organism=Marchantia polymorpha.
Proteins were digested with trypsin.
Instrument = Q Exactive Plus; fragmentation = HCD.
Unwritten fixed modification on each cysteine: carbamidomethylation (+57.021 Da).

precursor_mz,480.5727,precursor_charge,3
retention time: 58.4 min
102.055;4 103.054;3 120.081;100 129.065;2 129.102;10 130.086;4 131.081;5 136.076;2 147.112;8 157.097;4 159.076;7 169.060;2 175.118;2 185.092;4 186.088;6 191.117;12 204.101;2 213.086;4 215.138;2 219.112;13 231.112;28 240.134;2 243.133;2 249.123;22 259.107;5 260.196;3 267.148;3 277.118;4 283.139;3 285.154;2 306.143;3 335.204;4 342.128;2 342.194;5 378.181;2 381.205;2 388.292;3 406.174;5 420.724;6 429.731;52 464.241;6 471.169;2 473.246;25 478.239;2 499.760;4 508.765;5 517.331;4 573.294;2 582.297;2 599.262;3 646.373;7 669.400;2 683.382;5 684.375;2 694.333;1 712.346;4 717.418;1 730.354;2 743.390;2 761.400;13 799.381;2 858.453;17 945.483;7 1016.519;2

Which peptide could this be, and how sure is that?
{"EFFASPDEEKLK": "high, 99%"}

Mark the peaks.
{"147.112": "y_1", "260.196": "y_2", "388.292": "y_3", "517.331": "y_4", "646.373": "y_5", "761.400": "y_6", "381.205": "y_6(2+)", "858.453": "y_7", "429.731": "y_7(2+)", "945.483": "y_8", "473.246": "y_8(2+)", "1016.519": "y_9", "508.765": "y_9(2+)", "582.297": "y_10(2+)", "277.118": "b_2", "129.102": "y_1-H2O", "130.086": "y_1-NH3", "743.390": "y_6-H2O", "420.724": "y_7-H2O(2+)", "464.241": "y_8-H2O(2+)", "499.760": "y_9-H2O(2+)", "573.294": "y_10-H2O(2+)", "259.107": "b_2-H2O", "406.174": "b_3-H2O", "102.055": "a_1", "249.123": "a_2", "131.081": "internal AS-CO", "157.097": "internal SP-CO", "159.076": "internal AS", "185.092": "internal SP", "191.117": "internal FA-CO", "213.086": "internal PD", "219.112": "internal FA", "306.143": "internal FAS", "342.128": "internal PDE", "471.169": "internal PDEE", "599.262": "internal PDEEK", "712.346": "internal PDEEKL", "120.081": "imm(F)"}

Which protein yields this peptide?
Fe2OG dioxygenase domain-containing protein (Mp_3g11110, A0AAF6AZK9), residues 77 to 88 (other genes whose proteins hold it: 1).

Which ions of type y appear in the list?
y1, y2, y3, y4, y5, y6, y7, y8, y9 and y10.

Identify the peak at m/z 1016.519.
The m/z 1016.519 peak is y_9, meaning the last 9 residues (ASPDEEKLK), charge 1+.

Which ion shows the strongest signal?
You are looking at imm(F) at m/z 120.081, which corresponds to the immonium ion of phenylalanine.